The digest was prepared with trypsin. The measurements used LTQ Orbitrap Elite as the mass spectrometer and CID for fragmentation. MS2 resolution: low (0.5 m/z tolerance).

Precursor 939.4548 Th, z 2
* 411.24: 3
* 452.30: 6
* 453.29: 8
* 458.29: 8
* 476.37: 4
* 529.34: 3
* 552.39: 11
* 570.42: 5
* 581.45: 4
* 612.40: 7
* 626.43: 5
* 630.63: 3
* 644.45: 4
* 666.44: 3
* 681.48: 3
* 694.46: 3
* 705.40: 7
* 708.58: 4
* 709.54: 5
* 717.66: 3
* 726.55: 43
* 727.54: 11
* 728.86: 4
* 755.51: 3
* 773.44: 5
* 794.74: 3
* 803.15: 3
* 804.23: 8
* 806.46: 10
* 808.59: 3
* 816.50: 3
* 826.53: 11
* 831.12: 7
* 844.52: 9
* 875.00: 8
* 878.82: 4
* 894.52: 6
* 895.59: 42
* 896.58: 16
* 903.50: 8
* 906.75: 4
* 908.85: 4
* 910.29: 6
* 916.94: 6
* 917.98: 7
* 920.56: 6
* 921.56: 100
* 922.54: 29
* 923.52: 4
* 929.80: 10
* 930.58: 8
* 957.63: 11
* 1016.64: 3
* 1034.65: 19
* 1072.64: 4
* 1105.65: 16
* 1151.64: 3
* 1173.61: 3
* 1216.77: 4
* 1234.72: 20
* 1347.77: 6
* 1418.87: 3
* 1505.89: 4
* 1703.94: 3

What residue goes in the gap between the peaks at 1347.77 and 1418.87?
Gap 71.10: alanine (A), residue mass 71.04.

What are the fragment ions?
476.37 -> y(4) | 705.40 -> y(6) +ND | 806.46 -> y(7) +T | 921.56 -> y(8) +D | 1034.65 -> y(9) +I | 1105.65 -> y(10) +A | 1234.72 -> y(11) +E | 1347.77 -> y(12) +I | 1418.87 -> y(13) +A | 1505.89 -> y(14) +S | 803.15 -> y(15)(2+) +V | 644.45 -> b(7) | 773.44 -> b(8) +E | 844.52 -> b(9) +A | 957.63 -> b(10) +I | 1072.64 -> b(11) +D | 1173.61 -> b(12) +T | 1703.94 -> b(17) | 458.29 -> y(4)-H2O | 903.50 -> y(8)-H2O | 1016.64 -> y(9)-H2O | 1216.77 -> y(11)-H2O | 626.43 -> b(7)-H2O | 755.51 -> b(8)-H2O | 826.53 -> b(9)-H2O | 816.50 -> a(9) | 922.54 -> y(8) iso1

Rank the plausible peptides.
GTDVSAIEAIDTNDGMLR (prob. 99%)